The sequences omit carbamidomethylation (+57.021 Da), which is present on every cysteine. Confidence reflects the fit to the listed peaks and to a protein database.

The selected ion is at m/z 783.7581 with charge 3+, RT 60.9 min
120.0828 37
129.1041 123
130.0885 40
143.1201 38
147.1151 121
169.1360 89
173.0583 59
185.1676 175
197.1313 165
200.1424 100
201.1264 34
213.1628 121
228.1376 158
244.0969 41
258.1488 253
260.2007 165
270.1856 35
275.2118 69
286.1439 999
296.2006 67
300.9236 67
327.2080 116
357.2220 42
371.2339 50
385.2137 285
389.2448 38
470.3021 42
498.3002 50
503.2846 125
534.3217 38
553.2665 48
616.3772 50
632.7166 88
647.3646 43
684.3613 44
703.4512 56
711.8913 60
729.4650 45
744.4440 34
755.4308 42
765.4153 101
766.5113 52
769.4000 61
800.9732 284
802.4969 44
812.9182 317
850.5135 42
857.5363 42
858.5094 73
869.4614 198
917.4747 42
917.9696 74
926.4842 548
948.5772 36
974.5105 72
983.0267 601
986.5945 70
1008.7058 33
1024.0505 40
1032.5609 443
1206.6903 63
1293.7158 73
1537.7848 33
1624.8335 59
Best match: DGIVLNLSDESGYKELINELK
ID confidence: 99%
Alternative assignments: none
Theoretical neutral mass: 2348.2111 Da
Precursor mass error: +17.6 ppm
Matched intensity: 80%
Bonds covered: 18 of 20
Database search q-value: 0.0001
Organism: Brochothrix thermosphacta
Order not shown by the fragments: D1-G2, G12-Y13
Interpreted peaks: 129.1041 y1-H2O; 130.0885 y1-NH3; 147.1151 y1; 173.0583 b2; 185.1676 int. IV-CO; 200.1424 int. LN-CO; 201.1264 int. LS; 213.1628 int. IV; 228.1376 int. LN; 244.0969 int. NE; 258.1488 a3; 260.2007 y2; 270.1856 int. GIV; 286.1439 b3; 327.2080 int. VLN; 371.2339 y3-H2O; 385.2137 b4; 389.2448 y3; 470.3021 a5; 498.3002 b5; 503.2846 y4; 616.3772 y5; 647.3646 y11++; 711.8913 y12++; 729.4650 y6; 769.4000 y13++; 812.9182 y14++; 858.5094 y7; 869.4614 y15++; 917.4747 y16-H2O++; 917.9696 y16-NH3++; 926.4842 y16++; 974.5105 y17-NH3++; 983.0267 y17++; 986.5945 y8; 1024.0505 y18-NH3++; 1032.5609 y18++; 1206.6903 y10; 1293.7158 y11; 1537.7848 y13; 1624.8335 y14

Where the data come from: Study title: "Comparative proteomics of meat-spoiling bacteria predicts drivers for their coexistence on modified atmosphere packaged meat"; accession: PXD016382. The proteins were cleaved with trypsin. Setup: Q Exactive HF-X, HCD.